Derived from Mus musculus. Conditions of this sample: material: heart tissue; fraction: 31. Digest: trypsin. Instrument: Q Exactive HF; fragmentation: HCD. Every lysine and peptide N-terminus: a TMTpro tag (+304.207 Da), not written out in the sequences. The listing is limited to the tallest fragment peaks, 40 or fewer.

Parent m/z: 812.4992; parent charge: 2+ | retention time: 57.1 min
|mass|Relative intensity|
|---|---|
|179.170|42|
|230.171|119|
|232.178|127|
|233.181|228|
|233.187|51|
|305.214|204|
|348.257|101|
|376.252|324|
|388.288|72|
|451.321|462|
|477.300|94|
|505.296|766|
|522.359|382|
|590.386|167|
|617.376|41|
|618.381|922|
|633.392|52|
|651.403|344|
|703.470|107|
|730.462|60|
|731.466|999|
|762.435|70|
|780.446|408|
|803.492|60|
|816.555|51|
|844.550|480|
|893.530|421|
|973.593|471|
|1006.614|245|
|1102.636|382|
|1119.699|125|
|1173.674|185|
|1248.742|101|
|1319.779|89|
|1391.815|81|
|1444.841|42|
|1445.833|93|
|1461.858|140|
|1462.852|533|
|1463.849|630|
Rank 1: AELLLEEAK
Estimated probability: 99%
Calculated mass: 1622.9740 Da
Share of listed intensity explained: 77%
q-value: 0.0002
Protein match: Laminin subunit beta-1 (Lamb1, P02469)
Neutral mass: 1622.984 Da
Residues the ladder does not order: none
Peak annotations: 305.214 -> intact tag, 348.257 -> a1+, 376.252 -> b1+, 451.321 -> y1+, 477.300 -> a2+, 505.296 -> b2+, 522.359 -> y2+, 590.386 -> a3+, 618.381 -> b3+, 633.392 -> y3-H2O+, 651.403 -> y3+, 703.470 -> a4+, 731.466 -> b4+, 762.435 -> y4-H2O+, 780.446 -> y4+, 803.492 -> parent-H2O++, 816.555 -> a5+, 844.550 -> b5+, 893.530 -> y5+, 973.593 -> b6+, 1006.614 -> y6+, 1102.636 -> b7+, 1119.699 -> y7+, 1173.674 -> b8+, 1248.742 -> y8+